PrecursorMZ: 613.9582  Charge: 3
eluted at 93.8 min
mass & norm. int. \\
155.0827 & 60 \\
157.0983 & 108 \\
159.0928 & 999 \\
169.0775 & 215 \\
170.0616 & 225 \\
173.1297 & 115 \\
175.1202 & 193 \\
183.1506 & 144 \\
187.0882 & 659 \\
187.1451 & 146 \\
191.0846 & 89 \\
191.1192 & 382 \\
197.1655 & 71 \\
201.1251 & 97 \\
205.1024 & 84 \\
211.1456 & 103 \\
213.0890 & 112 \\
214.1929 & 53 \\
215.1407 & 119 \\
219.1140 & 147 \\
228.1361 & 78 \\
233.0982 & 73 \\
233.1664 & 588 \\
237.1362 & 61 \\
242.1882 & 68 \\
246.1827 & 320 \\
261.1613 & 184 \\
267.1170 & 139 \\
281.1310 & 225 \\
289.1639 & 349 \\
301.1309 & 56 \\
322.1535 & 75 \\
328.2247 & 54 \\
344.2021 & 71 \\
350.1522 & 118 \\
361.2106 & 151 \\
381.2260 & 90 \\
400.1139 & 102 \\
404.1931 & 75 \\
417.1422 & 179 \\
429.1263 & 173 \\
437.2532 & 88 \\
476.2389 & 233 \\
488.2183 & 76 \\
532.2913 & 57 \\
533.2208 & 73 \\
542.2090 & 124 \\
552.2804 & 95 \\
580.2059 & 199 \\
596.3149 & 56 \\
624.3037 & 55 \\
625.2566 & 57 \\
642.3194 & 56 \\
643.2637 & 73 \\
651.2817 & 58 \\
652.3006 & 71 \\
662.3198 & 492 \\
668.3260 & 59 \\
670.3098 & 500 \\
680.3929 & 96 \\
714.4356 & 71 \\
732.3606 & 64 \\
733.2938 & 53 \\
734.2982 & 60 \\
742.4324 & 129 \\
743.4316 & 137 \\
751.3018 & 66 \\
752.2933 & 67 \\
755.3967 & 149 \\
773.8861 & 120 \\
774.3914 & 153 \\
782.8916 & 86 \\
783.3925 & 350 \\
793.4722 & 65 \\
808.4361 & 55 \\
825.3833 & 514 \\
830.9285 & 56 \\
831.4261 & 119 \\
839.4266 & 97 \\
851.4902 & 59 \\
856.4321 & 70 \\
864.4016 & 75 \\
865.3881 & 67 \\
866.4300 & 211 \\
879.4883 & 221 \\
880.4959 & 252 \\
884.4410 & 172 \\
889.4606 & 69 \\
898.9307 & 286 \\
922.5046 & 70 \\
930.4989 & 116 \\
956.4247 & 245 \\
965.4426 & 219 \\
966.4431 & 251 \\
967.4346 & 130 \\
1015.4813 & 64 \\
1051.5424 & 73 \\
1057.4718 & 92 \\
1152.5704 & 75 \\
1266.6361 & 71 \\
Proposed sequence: KITD[Dehydrated]DDLTMYWDDVK
Certainty: 0.25
Next best: KITDDD[Dehydrated]LTMYWDDVK (confidence 0.25); KITDD[Dehydrated]DLTMYWDDVK (confidence 0.25); KIT[Dehydrated]DDDLTMYWDDVK (confidence 0.15)
Positional isomers that this scan does not fully resolve.
Measured neutral mass: 1838.853 Da
Peaks accounted for (best match): {"159.09": "immonium W", "214.19": "a(2)", "242.19": "b(2)", "246.18": "y(2)", "361.21": "y(3)", "404.19": "y(6)-18^2+", "417.14": "WDD internal", "429.13": "TD[Dehydrated]DD internal", "476.24": "y(4)", "580.21": "YWDD internal", "652.30": "b(6)-18", "662.32": "y(5)", "670.31": "b(6)", "755.40": "a(7)", "783.39": "b(7)", "825.38": "y(6)", "866.43": "b(8)-18", "884.44": "b(8)", "956.42": "y(7)", "1015.48": "b(9)", "1057.47": "y(8)"}

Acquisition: Biological source: Bombyx mori. Recorded for this sample: material: whole animal; time: egg, freshly laid (white); stage: egg. Protease used: trypsin. Peptides were fragmented with HCD and the spectra were recorded on Orbitrap Exploris 480.